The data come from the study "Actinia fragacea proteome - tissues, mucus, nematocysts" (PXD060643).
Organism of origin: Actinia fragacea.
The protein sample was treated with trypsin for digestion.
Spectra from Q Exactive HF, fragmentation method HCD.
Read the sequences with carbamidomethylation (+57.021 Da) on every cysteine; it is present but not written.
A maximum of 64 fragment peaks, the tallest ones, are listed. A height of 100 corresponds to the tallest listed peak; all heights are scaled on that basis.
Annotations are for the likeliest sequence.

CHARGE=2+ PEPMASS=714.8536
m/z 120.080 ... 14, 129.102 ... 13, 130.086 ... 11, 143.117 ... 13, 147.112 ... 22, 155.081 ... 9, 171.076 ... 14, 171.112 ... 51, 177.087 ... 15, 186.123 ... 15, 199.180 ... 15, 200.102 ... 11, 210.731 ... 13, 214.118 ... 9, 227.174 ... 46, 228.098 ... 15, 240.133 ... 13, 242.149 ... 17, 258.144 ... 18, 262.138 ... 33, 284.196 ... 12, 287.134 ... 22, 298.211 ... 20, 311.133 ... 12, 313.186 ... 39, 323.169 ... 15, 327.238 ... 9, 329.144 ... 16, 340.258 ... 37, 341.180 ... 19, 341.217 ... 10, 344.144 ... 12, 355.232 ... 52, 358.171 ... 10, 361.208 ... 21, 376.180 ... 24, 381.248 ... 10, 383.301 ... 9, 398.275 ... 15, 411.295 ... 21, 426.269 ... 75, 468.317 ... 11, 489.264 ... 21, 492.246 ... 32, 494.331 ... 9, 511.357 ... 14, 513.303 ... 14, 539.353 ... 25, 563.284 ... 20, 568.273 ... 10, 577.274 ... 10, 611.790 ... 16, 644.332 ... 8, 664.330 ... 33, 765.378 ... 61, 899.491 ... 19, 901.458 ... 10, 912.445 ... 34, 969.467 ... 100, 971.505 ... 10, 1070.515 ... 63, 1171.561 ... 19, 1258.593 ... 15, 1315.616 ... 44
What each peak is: 969.47 y9, 1070.52 y10, 765.38 b8, 171.11 b2, 1315.62 y13, 912.45 y8, 262.14 y2, 664.33 b7, 492.25 y4, 147.11 y1, 361.21 y3, 563.28 y5, 341.18 b4-H2O, 1171.56 y11, 258.14 b3, 1258.59 y12, 120.08 imm. F, 143.12 a2, 129.10 y1-H2O, 240.13 b3-H2O, 130.09 y1-NH3, 577.27 y11-H2O²⁺
Suggested sequence: IGSTTGFTTAMVDK (0.99)
Modifications: none; Calculated mass: 1427.6966 Da; Precursor error: -2.8 ppm; Observed mass: 1427.693 Da